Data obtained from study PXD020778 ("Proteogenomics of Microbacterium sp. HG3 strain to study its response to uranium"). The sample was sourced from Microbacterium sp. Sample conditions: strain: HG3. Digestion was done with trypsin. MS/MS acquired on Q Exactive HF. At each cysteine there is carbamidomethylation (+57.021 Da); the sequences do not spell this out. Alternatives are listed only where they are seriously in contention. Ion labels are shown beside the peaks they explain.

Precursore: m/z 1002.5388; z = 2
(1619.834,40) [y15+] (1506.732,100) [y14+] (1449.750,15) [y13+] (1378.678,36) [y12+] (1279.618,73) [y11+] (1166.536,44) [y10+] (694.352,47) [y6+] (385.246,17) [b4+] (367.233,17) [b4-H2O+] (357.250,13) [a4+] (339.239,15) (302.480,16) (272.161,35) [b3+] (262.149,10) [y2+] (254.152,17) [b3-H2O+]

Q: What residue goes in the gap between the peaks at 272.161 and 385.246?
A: The distance between the peaks is 113.085, which fits the residue mass of leucine or isoleucine (L/I), 113.084.

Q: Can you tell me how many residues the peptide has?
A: It has 19 residues.

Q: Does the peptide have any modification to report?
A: Negative.

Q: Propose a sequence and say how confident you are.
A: LGTIIGAVIDELDGFEVSR
Confidence: secure, 99%
Also possible: none

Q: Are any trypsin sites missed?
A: Zero missed sites.

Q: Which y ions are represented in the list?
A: y2, y6, y10, y11, y12, y13, y14 and y15.

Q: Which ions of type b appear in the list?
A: b3 and b4.

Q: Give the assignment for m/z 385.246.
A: At m/z 385.246: b4+, corresponding to the first 4 residues (LGTI), charge 1+.